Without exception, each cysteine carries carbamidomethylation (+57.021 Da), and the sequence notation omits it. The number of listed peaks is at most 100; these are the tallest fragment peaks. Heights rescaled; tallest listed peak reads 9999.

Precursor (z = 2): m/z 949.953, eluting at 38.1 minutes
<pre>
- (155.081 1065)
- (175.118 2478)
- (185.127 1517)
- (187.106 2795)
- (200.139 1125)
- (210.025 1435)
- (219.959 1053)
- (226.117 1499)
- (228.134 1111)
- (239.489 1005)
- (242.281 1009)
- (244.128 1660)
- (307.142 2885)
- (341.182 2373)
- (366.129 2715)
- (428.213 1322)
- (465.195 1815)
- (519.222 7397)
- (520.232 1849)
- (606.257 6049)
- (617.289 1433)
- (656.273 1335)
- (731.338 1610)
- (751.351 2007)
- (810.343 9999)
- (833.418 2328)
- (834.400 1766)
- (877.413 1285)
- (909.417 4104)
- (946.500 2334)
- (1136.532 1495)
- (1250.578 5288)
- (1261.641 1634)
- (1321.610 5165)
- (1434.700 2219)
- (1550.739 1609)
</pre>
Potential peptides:
#1 VSYDLANNLVGFSPDKC | 0.99
Elemental formula: C83H127N21O28S; Intensity explained: 71%; Bond coverage: 11 of 16; Neutral mass: 1897.891 Da; Stretches of unproven order: V1-S2, Y3-D4, G11-F12, P14-D15, K16-C17
Fragment ions: 307.142 [y2], 519.222 [y4], 606.257 [y5], 810.343 [y7], 909.417 [y8], 1136.532 [y10], 1250.578 [y11], 1321.610 [y12], 1434.700 [y13], 187.106 [b2], 465.195 [b4], 877.413 [b8], 617.289 [y11-NH3++], 185.127 [LA internal], 200.139 [NL-CO internal], 228.134 [NL internal], 244.128 [DK internal], 341.182 [PDK internal], 366.129 [SYD internal], 428.213 [SPDK internal]

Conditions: Sample organism: Nicotiana benthamiana. Proteins were digested with trypsin. MS instrument: Q Exactive | fragmentation: HCD.